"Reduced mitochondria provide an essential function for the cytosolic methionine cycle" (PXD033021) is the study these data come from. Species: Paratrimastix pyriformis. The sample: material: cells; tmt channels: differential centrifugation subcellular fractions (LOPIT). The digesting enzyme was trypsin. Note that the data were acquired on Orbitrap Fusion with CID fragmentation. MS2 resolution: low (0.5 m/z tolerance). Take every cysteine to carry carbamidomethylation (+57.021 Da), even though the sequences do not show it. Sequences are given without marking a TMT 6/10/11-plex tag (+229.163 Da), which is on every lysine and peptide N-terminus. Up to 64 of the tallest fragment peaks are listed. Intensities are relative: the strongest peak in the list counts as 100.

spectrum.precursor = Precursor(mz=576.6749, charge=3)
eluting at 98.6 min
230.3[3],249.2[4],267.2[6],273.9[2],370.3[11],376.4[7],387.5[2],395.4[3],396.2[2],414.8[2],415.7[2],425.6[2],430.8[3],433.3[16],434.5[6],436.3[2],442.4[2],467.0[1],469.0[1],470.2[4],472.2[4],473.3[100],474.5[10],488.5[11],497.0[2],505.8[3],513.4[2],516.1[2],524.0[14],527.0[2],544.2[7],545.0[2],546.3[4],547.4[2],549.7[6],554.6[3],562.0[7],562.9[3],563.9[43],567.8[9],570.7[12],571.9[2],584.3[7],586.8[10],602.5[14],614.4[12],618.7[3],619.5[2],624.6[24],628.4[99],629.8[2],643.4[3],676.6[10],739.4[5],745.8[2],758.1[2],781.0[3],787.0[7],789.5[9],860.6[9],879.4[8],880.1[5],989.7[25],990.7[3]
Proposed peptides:
1. LVAYLAEHEPK (very strong, 99%)
Mods: only the fixed ones | Calculated monoisotopic mass: 1727.0024 Da | Explained intensity: 60% | Backbone bonds with an ion: 9 of 10 | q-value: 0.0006 | Protein's organism: Paratrimastix pyriformis
Peaks accounted for:
mz,ion
376.4,y1
473.3,y2
602.5,y3
739.4,y4
370.3,y4^2
442.4,b2
513.4,b3
676.6,b4
789.5,b5
395.4,b5^2
860.6,b6
430.8,b6^2
989.7,b7
563.9,b8^2
628.4,b9^2
570.7,prec-H2O^3
990.7,b7 isotope